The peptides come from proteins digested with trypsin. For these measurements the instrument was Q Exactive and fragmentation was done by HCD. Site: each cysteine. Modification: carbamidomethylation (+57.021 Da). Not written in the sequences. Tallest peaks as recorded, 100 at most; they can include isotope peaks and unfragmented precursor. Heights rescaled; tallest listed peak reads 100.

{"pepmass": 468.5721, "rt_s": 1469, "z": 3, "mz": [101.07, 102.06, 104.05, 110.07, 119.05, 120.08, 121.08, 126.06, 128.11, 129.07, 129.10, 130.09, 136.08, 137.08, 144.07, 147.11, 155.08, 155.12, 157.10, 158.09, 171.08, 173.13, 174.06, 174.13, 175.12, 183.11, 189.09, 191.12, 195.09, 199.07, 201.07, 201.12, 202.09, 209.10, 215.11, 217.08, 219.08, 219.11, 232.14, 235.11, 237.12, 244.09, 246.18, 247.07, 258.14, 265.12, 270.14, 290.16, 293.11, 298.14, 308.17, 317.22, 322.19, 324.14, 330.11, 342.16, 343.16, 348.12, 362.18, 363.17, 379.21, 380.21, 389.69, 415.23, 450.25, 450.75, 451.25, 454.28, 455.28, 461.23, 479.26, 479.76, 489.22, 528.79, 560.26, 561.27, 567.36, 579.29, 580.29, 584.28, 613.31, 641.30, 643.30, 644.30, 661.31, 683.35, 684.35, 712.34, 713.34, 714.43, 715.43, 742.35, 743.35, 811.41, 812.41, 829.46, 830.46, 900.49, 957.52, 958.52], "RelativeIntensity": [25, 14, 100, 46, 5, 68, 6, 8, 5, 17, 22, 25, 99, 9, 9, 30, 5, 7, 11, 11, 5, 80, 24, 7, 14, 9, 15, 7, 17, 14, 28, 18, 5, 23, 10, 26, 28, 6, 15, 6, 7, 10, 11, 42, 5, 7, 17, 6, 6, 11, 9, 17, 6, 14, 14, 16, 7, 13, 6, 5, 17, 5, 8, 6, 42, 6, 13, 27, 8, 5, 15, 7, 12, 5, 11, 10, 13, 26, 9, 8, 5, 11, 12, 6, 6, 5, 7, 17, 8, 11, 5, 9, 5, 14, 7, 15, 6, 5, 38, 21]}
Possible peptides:
  MDTVGADFLHAVK | 99%
PTMs: none
Calculated monoisotopic mass: 1402.6915 Da
Precursor mass error: +2.1 ppm
Stretches of unproven order: M1-D2
Explained peaks: imm(M) 104.05, imm(F) 120.08, imm(H) 110.07, b(2) 247.07, y(9) 957.52, y(1) 147.11, a(2) 219.08, y(4) 454.28, y(1)-NH3 130.09, y(1)-H2O 129.10, y(9) iso1 958.52, y(3) 317.22, y(7) 829.46, y(9)++ 479.26, b(3)-H2O 330.11, b(3) 348.12, y(5) 567.36, y(6) 714.43, y(2) 246.18, GAD internal 244.09, HAV internal 308.17, y(4) iso1 455.28, y(9)++ iso1 479.76, VGAD internal 343.16, LHA internal 322.19, y(7) iso1 830.46, y(7)++ 415.23, imm(F) iso1 121.08, y(8) 900.49, y(6) iso1 715.43, y(10)++ 528.79, TVG internal 258.14
Probable co-eluting peptide: HGFFATYEAFGR [z=3] - y(1) 175.12, b(2) 195.09, y(2) 232.14, b(3) 342.16, y(3) 379.21, y(4) 450.25, b(4) 489.22, b(5) 560.26, y(5) 579.29, b(6) 661.31, y(6) 742.35